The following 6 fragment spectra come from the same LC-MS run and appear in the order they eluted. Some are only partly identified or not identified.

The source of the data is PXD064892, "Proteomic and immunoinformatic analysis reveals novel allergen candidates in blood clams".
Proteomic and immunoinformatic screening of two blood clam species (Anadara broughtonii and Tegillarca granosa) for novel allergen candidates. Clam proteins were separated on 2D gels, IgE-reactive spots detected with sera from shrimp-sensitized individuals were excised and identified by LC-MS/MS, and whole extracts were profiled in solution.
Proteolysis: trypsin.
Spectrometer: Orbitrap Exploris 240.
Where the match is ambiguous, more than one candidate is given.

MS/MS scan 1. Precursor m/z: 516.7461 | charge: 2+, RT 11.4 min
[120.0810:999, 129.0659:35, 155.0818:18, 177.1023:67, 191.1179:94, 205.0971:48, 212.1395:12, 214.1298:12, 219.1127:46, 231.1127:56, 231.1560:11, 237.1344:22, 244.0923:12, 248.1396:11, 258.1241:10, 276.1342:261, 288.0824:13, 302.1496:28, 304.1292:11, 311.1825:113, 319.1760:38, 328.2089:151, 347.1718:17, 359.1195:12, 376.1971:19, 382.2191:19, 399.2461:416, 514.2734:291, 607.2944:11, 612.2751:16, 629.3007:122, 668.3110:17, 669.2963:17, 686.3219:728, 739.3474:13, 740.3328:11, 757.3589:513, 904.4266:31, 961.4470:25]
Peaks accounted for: -
First choice: no peptide assigned

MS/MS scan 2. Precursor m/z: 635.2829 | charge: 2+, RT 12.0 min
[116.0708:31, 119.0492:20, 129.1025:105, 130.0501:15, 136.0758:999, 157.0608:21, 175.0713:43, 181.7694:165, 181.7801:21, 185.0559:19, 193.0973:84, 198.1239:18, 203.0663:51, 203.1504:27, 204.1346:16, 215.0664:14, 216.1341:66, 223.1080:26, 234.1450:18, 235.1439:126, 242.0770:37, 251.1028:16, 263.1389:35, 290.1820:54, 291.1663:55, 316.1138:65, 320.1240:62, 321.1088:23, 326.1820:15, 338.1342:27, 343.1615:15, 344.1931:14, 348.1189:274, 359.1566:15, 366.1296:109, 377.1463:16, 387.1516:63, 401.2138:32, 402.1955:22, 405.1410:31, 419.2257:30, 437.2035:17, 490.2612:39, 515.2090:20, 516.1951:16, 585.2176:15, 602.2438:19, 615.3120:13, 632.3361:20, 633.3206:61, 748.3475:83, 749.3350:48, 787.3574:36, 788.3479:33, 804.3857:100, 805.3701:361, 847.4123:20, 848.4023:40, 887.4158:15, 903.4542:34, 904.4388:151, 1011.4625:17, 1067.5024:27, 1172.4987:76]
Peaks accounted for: -
First choice: not identified

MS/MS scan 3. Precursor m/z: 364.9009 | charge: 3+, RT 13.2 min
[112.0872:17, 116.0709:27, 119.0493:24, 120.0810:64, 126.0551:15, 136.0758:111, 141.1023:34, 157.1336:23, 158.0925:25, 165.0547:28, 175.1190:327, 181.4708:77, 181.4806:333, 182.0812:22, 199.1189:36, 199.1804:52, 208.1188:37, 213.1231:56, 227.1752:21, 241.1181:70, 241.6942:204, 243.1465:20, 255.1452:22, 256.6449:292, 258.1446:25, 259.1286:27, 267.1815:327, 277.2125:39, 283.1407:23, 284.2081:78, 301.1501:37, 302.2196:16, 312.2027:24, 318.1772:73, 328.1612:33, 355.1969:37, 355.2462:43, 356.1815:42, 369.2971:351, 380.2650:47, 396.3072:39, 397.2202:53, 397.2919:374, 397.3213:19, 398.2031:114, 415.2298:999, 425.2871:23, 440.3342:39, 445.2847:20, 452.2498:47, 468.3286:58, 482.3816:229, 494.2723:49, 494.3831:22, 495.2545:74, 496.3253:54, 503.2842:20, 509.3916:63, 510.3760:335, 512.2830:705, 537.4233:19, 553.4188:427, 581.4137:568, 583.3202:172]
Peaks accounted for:
| m/z | ion |
|---|---|
| 175.12 | y1 +R |
| 318.18 | y2 +E[+14.0157] |
| 415.23 | y3 +P |
| 208.12 | y3++ |
| 512.28 | y4 +P |
| 256.64 | y4++ |
| 583.32 | y5 +A |
| 284.21 | b2 +IR[+14.0157] |
| 397.29 | b3 +I |
| 510.38 | b4 +I |
| 581.41 | b5 +A |
| 158.09 | y1-NH3 |
| 301.15 | y2-NH3 |
| 397.22 | y3-H2O |
| 398.20 | y3-NH3 |
| 494.27 | y4-H2O |
| 495.25 | y4-NH3 |
| 267.18 | b2-NH3 |
| 380.27 | b3-NH3 |
| 369.30 | a3 |
| 482.38 | a4 |
| 553.42 | a5 |
| 199.18 | internal-II-CO |
| 213.12 | internal-PE[+14.0157]-CO |
| 227.18 | internal-II |
| 241.12 | internal-PE[+14.0157] |
| 468.33 | internal-R[+14.0157]IIA |
| 112.09 | imm R-NH3 |
First choice: IR[+14.0157]IIAPPE[+14.0157]R
Match probability: 0.90
Bonds covered: 7 of 8; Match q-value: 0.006; Stretches of unproven order: I1-R2

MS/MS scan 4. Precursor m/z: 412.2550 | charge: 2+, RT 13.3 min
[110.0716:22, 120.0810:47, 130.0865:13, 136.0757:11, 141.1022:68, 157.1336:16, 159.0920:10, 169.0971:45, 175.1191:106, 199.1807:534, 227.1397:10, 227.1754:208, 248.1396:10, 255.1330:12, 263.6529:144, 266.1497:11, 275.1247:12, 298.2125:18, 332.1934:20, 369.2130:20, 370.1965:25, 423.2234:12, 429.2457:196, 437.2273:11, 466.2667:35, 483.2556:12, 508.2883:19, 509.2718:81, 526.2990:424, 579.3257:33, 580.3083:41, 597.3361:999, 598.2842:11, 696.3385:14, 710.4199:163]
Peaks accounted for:
| m/z | ion |
|---|---|
| 332.19 | y2 +E[+14.0157]R[+14.0157] |
| 429.25 | y3 +P |
| 526.30 | y4 +P |
| 263.65 | y4++ |
| 597.34 | y5 +A |
| 710.42 | y6 +I |
| 227.18 | b2 +II |
| 298.21 | b3 +A |
| 508.29 | y4-H2O |
| 509.27 | y4-NH3 |
| 579.33 | y5-H2O |
| 580.31 | y5-NH3 |
| 199.18 | a2 |
| 141.10 | internal-AP-CO |
| 169.10 | internal-AP |
| 266.15 | internal-APP |
First choice: IIAPPE[+14.0157]R[+14.0157]
Match probability: 0.45
Could also be: ILAPPE[+14.0157]R[+14.0157] (0.45)
The I/L forms fit the peaks equally well.

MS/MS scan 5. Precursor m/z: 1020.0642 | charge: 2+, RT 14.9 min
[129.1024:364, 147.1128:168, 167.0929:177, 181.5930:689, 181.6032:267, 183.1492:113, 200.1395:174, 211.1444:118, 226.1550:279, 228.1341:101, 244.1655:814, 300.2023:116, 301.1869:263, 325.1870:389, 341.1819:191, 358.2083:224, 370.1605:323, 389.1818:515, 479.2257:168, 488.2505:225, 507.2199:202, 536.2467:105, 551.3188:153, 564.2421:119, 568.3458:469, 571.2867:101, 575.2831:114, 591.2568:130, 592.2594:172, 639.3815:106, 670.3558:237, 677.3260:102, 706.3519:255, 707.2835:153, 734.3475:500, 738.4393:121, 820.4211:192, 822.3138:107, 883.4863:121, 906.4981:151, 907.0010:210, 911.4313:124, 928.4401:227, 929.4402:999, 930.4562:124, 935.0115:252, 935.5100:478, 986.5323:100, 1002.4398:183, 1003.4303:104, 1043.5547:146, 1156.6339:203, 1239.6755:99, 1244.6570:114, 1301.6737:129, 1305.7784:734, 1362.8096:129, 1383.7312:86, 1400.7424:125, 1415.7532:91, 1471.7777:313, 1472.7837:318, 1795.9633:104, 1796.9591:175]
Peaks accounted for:
| m/z | ion |
|---|---|
| 147.11 | y1 +K |
| 244.17 | y2 +P |
| 358.21 | y3 +N |
| 568.35 | y5 +PL |
| 639.38 | y6 +A |
| 1305.78 | y12 |
| 935.01 | y17++ |
| 734.35 | b6 |
| 1400.74 | b12 |
| 1471.78 | b13 +A |
| 1795.96 | b16 +PLN |
| 129.10 | y1-H2O |
| 226.16 | y2-H2O |
| 341.18 | y3-NH3 |
| 551.32 | y5-NH3 |
| 706.35 | a6 |
| 325.19 | internal-PLN |
| 935.51 | y17++ M+1 |
| 1472.78 | b13 M+1 |
| 1796.96 | b16 M+1 |
First choice: [+57.0215]-IAPEEHPILLTEAPLNPK
Match probability: 0.30

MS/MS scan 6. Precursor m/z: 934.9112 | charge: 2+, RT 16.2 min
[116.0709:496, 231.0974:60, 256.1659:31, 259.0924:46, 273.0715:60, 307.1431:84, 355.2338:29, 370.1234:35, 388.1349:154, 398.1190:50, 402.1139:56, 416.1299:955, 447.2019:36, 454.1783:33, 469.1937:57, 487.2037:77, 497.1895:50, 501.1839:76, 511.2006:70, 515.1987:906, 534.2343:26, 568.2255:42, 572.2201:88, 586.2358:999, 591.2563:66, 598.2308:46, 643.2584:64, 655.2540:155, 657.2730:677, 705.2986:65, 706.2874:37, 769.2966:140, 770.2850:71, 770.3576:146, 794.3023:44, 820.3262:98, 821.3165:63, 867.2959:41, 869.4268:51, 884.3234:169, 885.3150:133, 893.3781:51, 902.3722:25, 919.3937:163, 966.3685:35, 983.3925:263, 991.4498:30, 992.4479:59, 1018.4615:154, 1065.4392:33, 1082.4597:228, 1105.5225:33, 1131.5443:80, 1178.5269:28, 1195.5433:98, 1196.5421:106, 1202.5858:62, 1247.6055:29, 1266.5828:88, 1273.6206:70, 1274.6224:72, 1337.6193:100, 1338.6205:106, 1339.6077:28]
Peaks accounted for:
| m/z | ion |
|---|---|
| 307.14 | y2 +C[+57.0215]K |
| 454.18 | y3 +M[+15.9949] |
| 511.20 | y4 +G |
| 598.23 | y5 +S |
| 655.25 | y6 +G |
| 769.30 | y7 +N |
| 884.32 | y8 +D |
| 983.39 | y9 +V |
| 1082.46 | y10 +V |
| 1195.54 | y11 +L |
| 1266.58 | y12 +A |
| 1337.62 | y13 +A |
| 447.20 | y4-CH4SO |
| 534.23 | y5-CH4SO |
| 591.26 | y6-CH4SO |
| 705.30 | y7-CH4SO |
| 820.33 | y8-CH4SO |
| 867.30 | y8-NH3 |
| 919.39 | y9-CH4SO |
| 966.37 | y9-NH3 |
| 1018.46 | y10-CH4SO |
| 1065.44 | y10-NH3 |
| 1131.54 | y11-CH4SO |
| 1178.53 | y11-NH3 |
| 1202.59 | y12-CH4SO |
| 1273.62 | y13-CH4SO |
| 1338.62 | b14-H2O |
| 1339.61 | b14-NH3 |
| 256.17 | internal-IAA |
| 355.23 | internal-AALV |
| 1196.54 | y11 M+1 |
| 1274.62 | y13-CH4SO M+1 |
First choice: GDEDIAALVVDNGSGM[+15.9949]C[+57.0215]K picked at isotope +2
Match probability: 0.55
Could also be: ADEDVAALVVDNGSGM[+15.9949]C[+57.0215]K picked at isotope +2 (0.30); GDEEVAALVVDNGSGM[+15.9949]C[+57.0215]K picked at isotope +2 (0.05)
Another sequence also explains some of the peaks.